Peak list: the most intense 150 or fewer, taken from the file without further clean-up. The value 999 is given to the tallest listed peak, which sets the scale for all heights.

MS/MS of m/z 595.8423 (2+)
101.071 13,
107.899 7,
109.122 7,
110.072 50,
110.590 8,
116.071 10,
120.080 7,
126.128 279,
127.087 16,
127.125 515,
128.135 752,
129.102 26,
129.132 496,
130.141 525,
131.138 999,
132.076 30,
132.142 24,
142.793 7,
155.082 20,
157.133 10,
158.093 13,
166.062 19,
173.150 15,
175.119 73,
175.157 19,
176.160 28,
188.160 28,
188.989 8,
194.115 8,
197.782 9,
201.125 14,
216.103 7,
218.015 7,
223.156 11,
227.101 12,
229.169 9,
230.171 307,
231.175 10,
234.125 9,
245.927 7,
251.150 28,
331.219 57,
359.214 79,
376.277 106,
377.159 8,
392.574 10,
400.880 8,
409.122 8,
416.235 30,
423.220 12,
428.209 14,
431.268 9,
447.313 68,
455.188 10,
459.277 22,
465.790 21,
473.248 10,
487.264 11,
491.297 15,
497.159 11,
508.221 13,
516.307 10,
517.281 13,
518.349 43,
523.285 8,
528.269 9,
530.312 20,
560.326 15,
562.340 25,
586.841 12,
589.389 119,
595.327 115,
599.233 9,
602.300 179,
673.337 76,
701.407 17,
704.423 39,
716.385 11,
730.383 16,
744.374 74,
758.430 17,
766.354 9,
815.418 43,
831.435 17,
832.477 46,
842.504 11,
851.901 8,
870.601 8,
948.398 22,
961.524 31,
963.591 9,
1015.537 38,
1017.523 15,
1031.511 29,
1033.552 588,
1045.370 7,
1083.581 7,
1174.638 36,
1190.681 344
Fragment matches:
376.28 y(1) +K[TMT6plex]
447.31 y(2) +A
518.35 y(3) +A
589.39 y(4) +A
704.42 y(5) +D
832.48 y(7) +GA
359.21 b(1) +[TMT6plex]-E
416.24 b(2) +G
602.30 b(4) +AD
673.34 b(5) +A
744.37 b(6) +A
815.42 b(7) +A
758.43 y(6)-NH3
331.22 a(1)
459.28 a(3)
586.84 precursor-H2O²⁺
1190.68 precursor
230.17 whole tag
126.13 reporter
127.13 reporter
128.14 reporter
129.13 reporter
130.14 reporter
131.14 reporter
132.14 reporter+i
231.18 whole tag+i
Top candidate: [TMT6plex]-EGADAAAK[TMT6plex]
Confidence in the match: near certain, 99%
Competing matches: none found
PTMs: a TMT 6/10/11-plex tag on the N-terminus and a TMT 6/10/11-plex tag on K8
Mass error: -0.7 ppm
Share of listed intensity explained: 75%
Neutral mass: 1189.670 Da
Residues the ladder does not order: none

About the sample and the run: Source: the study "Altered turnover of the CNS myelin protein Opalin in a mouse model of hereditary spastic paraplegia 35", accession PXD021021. The sample under study is from Mus musculus. Sample conditions: material: brain myelin; mixed conditions: wild type and FA2H knockout at 6, 13 and 17 months. The protease used was trypsin. Tandem mass spectra were obtained on LTQ Orbitrap Velos. Peaks come from MaxQuant's processed lists, in which most multiply charged fragments are given as 1+.